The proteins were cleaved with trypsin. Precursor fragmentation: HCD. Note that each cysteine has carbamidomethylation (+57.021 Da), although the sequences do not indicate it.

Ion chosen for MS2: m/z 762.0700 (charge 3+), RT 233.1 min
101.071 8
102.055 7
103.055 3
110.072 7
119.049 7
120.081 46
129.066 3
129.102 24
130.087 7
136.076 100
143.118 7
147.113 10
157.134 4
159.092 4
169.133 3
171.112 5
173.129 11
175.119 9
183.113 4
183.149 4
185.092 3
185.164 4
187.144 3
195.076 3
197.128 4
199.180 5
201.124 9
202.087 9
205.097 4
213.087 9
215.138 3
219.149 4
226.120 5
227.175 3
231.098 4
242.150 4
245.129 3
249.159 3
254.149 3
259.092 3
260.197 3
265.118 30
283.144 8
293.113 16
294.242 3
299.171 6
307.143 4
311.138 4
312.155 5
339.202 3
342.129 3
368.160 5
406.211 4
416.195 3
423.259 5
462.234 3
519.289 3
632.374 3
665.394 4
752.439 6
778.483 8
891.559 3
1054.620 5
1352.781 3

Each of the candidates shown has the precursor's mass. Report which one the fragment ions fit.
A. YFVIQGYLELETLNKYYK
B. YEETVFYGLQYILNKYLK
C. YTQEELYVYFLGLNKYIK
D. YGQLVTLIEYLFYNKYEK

B

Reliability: firm
Peaks accounted for:
imm. Q	101.071
imm. E	102.055
imm. F	120.081
y1-H2O	129.102
y1-NH3	130.087
imm. Y	136.076
internal GL-CO	143.118
y1	147.113
internal GL	171.112
internal TV-CO	173.129
internal TV-H2O	183.113
internal IL-CO	199.180
internal TV	201.124
internal ET-H2O	213.087
internal IL	227.175
internal ET	231.098
internal LQ	242.150
internal EE	259.092
y2	260.197
a2	265.118
internal FY-CO	283.144
b2	293.113
internal GLQ	299.171
internal FY	311.138
internal FYG	368.160
internal NKY	406.211
y3	423.259
internal YGLQ	462.234
internal LNKY	519.289
y5	665.394
y6	778.483
y7	891.559
y8	1054.620
y11	1352.781